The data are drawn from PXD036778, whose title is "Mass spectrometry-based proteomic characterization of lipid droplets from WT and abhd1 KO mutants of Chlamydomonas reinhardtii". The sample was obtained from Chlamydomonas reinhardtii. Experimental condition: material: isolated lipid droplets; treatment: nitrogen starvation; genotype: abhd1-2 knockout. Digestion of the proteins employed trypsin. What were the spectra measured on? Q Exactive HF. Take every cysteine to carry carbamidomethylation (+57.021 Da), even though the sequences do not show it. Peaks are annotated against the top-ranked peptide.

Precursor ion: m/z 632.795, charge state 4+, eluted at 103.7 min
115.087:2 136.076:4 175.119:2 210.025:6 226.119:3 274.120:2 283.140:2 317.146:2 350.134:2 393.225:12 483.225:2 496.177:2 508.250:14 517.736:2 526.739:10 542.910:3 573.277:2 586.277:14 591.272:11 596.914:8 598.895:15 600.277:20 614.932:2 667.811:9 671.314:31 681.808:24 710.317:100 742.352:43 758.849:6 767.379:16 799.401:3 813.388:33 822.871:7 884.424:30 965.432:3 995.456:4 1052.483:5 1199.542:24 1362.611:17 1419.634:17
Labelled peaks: 175.12 -> y1, 393.23 -> y3, 508.25 -> y4, 671.31 -> y5, 742.35 -> y6, 813.39 -> y7, 884.42 -> y8, 496.18 -> b5, 965.43 -> b9, 483.23 -> b9^2+, 1052.48 -> b10, 526.74 -> b10^2+, 1199.54 -> b11, 600.28 -> b11^2+, 1362.61 -> b12, 681.81 -> b12^2+, 1419.63 -> b13, 710.32 -> b13^2+, 758.85 -> b14^2+, 822.87 -> b15^2+, 995.46 -> y9-17, 517.74 -> b10-18^2+, 591.27 -> b11-18^2+, 226.12 -> internal PQ, 283.14 -> internal GPQ, 350.13 -> internal AYD, 136.08 -> imm(Y)
Likeliest peptide: GDDHAARLESFYGPQAAAYDAFR (very strong)
Chemical formula: C112H158N32O36; Cleavages seen: 14 of 22; From protein: Betaine lipid synthase (BTA1, Q6DN05); Taxon: Chlamydomonas reinhardtii; Precursor neutral mass: 2527.151 Da